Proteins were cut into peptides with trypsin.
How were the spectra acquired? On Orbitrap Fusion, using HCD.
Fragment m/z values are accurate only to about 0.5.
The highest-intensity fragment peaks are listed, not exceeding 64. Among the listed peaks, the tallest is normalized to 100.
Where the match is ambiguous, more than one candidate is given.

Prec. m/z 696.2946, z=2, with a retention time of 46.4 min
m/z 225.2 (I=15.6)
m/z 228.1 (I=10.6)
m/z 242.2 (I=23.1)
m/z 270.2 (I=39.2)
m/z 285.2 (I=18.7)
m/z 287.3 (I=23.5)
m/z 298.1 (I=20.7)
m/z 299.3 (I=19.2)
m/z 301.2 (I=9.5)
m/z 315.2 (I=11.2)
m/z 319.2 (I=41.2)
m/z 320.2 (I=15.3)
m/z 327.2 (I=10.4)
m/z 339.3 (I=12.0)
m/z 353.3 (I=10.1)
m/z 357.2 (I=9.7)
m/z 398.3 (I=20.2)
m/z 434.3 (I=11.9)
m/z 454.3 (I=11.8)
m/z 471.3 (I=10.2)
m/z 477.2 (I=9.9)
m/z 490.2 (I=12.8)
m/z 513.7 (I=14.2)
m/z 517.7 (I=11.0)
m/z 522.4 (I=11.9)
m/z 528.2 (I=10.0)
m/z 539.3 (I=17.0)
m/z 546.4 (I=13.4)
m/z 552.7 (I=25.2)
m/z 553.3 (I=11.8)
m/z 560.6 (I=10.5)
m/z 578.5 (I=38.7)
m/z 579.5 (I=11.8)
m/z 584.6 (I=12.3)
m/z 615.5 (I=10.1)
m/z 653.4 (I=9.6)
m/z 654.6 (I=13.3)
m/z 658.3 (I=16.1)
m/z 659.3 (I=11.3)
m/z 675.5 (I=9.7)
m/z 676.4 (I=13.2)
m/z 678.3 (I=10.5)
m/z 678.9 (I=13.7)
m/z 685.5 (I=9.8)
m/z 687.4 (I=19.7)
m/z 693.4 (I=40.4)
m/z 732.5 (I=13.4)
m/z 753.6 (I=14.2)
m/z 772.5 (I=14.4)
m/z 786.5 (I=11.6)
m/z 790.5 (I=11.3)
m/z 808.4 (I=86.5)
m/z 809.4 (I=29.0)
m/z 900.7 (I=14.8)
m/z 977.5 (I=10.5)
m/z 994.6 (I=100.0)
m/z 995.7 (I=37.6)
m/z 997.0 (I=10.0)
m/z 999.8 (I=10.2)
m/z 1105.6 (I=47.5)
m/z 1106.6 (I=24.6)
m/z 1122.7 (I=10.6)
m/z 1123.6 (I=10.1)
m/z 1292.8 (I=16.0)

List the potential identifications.
VGIQWDDGSDYH [0.99]

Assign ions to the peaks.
[(319.2, "y2"), (434.3, "y3"), (578.5, "y5"), (693.4, "y6"), (808.4, "y7"), (994.6, "y8"), (1122.7, "y9"), (1292.8, "y11"), (270.2, "b3"), (398.3, "b4"), (584.6, "b5"), (301.2, "y2-H2O"), (242.2, "a3"), (687.4, "precursor-H2O++"), (579.5, "y5 13C"), (809.4, "y7 13C"), (995.7, "y8 13C")]

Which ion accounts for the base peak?
The signal at m/z 994.6 is annotated y8: the last 8 residues (WDDGSDYH), charge 1+.

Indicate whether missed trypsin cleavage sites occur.
None.

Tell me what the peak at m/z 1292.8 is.
At m/z 1292.8: y11, corresponding to the last 11 residues (GIQWDDGSDYH), charge 1+.